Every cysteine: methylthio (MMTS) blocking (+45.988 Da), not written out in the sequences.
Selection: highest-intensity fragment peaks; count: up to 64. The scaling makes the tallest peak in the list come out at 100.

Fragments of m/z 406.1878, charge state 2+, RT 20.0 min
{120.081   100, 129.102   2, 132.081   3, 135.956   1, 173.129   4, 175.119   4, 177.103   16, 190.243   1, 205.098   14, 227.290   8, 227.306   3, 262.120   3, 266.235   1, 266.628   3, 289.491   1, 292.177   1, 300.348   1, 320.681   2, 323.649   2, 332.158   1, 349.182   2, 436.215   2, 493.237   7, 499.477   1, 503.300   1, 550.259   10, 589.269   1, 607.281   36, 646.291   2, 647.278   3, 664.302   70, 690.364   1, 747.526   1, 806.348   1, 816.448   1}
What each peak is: 175.119 y1+, 349.182 y3+, 436.215 y4+, 493.237 y5+, 550.259 y6+, 607.281 y7+, 664.302 y8+, 205.098 b2+, 262.120 b3+, 332.158 y3-NH3+, 266.628 y6-H2O++, 589.269 y7-H2O+, 646.291 y8-H2O+, 647.278 y8-NH3+, 323.649 y8-H2O++, 177.103 a2+, 120.081 immonium F
Peptide call: FGGGGSSSR
Confidence: secure
Not ruled out: n/a
Mods: none; Chemical formula: C32H50N12O13; Monoisotopic mass: 810.3620 Da; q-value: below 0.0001; Observed mass: 810.361 Da; Residues the ladder does not order: none

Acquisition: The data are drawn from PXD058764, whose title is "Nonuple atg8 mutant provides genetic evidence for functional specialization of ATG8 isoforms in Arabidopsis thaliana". In terms of species, the sample is from Arabidopsis thaliana. Sample conditions: strain: Col-0; material: seedlings, 7-day-old; extract: streptavidin pull-down of biotinylated proteins, on-bead trypsin digest. The protease here was trypsin. Acquisition: HCD on Orbitrap Exploris 480.